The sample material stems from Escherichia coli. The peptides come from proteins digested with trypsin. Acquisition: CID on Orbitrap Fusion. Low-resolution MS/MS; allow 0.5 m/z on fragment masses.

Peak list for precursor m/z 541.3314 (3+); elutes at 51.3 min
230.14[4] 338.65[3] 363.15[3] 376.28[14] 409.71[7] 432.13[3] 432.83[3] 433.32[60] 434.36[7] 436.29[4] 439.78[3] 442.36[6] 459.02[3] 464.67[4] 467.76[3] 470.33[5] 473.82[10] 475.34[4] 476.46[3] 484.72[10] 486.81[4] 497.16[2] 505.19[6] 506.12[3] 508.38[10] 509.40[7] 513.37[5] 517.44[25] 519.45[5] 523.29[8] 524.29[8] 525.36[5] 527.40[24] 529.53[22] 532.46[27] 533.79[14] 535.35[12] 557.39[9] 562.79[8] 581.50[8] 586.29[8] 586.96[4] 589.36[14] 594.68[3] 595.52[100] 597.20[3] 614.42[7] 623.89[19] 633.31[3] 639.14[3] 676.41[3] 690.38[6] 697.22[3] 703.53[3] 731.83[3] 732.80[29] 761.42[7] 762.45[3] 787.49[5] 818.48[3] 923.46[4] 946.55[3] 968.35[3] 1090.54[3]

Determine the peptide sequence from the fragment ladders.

At charge 3+, a precursor m/z of 541.3314 gives a neutral mass of 1620.972 Da.

Starting from water plus a proton (19.018), the y series reads from the C-terminus:
y1 376.28: +357.26 = K(+229.16)
y2 433.32: +57.04 = G
y3 532.46: +99.14 = V
y4 589.36: +56.90 = G
y5 676.41: +87.05 = S
From the last y ion to the whole peptide (MH+): 945.57 = unidentified residues

For the b series, read from the N-terminus and start from a proton (1.007):
b? 690.38: +689.37 = unidentified residues
b? 761.42: +71.04 = A
b? 818.48: +57.06 = G
b? 946.55: +128.07 = Q
b? 1090.54: +143.99 = tentatively G + S, order unknown
What is left from the last b ion to MH+ less water: 513.43 = tentatively K(+229.16) + R, order unknown

Combined: <689.37>AGQSGVGK[+229.1629]. These steps give only the mass of each gap.

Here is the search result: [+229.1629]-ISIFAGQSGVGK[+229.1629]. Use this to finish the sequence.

The gap of 689.37 is [+229.1629]-ISIF, calculated 689.432.
The peptide's calculated mass is 1620.960 Da.

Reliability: 99%
Annotated peaks: 376.28 [y1], 409.71 [b6^2], 433.32 [y2], 434.36 [y2 iso1], 473.82 [b7^2], 508.38 [b8-H2O^2], 517.44 [b8^2], 532.46 [y3], 535.35 [parent-H2O^3], 586.29 [b10-H2O^2], 589.36 [y4], 595.52 [b10^2], 623.89 [b11^2], 676.41 [y5], 690.38 [b4], 761.42 [b5], 762.45 [b5 iso1], 787.49 [y6-NH3], 818.48 [b6], 946.55 [b7], 1090.54 [b9]